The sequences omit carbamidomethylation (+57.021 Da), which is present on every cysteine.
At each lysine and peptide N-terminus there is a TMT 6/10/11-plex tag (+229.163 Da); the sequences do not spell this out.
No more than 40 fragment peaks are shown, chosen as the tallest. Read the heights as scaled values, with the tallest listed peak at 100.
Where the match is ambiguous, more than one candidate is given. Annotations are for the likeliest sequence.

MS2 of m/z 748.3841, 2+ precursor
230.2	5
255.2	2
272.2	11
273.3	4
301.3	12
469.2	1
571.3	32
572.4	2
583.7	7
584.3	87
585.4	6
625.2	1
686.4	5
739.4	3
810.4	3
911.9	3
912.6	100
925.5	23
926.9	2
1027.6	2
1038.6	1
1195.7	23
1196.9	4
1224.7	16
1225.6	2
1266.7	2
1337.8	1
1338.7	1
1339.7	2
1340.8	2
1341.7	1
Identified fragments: 912.6 y8 | 584.3 b4 | 571.3 y5 | 925.5 b7 | 1195.7 y11 | 1224.7 b10 | 301.3 b1 | 272.2 y2 | 585.4 b4 M+1 | 686.4 y6 | 810.4 b6 | 739.4 prec-H2O++ | 572.4 y5 M+1 | 1225.6 b10 M+1 | 1038.6 b8
Best candidate: APADPEDLGEPR
Estimated probability: 99%
Calculated monoisotopic mass: 1494.7517 Da
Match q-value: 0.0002
Taxon: Paratrimastix pyriformis
Precursor neutral mass: 1494.754 Da

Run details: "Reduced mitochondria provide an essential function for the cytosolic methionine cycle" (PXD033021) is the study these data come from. Biological source: Paratrimastix pyriformis. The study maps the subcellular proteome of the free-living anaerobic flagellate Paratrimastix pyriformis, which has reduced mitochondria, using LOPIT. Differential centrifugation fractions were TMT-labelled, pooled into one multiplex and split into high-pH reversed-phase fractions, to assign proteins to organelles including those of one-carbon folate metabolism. Proteolysis: trypsin. The instrument in this experiment was Orbitrap Fusion; ions were fragmented by CID. Fragment m/z values are accurate only to about 0.5.